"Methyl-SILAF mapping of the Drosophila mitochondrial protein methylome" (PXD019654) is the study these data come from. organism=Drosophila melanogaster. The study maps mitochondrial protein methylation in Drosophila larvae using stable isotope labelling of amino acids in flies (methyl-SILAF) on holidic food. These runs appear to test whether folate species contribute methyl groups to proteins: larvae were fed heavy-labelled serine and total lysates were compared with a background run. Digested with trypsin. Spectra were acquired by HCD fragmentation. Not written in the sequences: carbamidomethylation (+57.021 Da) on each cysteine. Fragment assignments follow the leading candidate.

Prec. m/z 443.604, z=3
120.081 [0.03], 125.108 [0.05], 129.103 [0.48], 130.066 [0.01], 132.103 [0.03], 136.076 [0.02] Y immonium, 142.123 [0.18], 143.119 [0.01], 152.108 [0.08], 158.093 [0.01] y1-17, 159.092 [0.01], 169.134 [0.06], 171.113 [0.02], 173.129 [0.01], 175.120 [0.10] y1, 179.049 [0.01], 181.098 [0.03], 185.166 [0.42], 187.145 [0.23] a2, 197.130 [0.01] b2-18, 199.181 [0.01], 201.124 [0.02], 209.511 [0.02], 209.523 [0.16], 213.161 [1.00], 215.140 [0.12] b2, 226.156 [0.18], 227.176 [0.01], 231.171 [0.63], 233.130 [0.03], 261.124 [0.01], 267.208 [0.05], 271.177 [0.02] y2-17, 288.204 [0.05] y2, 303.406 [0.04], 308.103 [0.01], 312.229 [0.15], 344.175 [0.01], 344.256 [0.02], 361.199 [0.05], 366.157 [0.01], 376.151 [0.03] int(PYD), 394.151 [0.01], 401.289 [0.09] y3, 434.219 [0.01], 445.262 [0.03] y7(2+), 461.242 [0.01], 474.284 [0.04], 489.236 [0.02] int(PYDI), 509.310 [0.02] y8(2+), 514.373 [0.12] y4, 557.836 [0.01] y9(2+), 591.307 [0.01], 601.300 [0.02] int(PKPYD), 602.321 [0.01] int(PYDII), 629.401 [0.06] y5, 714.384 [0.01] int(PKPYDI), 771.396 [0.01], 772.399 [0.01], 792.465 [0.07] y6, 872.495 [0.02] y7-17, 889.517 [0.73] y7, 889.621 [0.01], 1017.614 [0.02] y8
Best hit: LTPKPYDIILR
Estimated probability: 0.99
Also possible: nothing close
Mods: none
Theoretical neutral mass: 1327.7864 Da
Cleavages seen: 9 of 10
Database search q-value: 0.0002
Protein's organism: Drosophila melanogaster
Measured neutral mass: 1327.790 Da
Residues whose order the peaks leave open: L1-T2